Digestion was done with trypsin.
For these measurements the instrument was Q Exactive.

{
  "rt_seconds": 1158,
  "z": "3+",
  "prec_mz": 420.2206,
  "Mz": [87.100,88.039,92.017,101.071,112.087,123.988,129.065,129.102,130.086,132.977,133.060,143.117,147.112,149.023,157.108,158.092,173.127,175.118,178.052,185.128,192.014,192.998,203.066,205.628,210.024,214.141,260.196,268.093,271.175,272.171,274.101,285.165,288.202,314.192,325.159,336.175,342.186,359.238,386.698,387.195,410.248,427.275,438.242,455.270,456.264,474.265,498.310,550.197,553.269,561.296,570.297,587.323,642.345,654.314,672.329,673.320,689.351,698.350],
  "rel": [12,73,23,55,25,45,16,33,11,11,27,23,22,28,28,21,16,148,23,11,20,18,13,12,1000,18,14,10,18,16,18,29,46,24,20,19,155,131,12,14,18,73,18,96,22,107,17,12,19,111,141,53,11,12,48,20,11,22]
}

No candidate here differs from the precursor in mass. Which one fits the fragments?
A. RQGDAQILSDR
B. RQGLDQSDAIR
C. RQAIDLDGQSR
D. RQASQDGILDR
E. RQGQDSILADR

RQGLDQSDAIR, candidate B.

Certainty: firm, 99%
Peaks accounted for: {"342.19": "b3", "175.12": "y1", "570.30": "b5", "359.24": "y3", "561.30": "y5", "474.27": "y4", "455.27": "b4", "427.28": "a4", "88.04": "imm D", "101.07": "imm Q", "672.33": "y6-NH3", "288.20": "y2", "285.17": "b2", "157.11": "y1-H2O", "112.09": "imm R-NH3", "314.19": "a3", "698.35": "b6", "158.09": "y1-NH3", "325.16": "b3-NH3", "336.18": "y6-H2O²⁺", "553.27": "b5-NH3", "274.10": "SDA internal", "271.18": "y2-NH3", "438.24": "b4-NH3", "689.35": "y6"}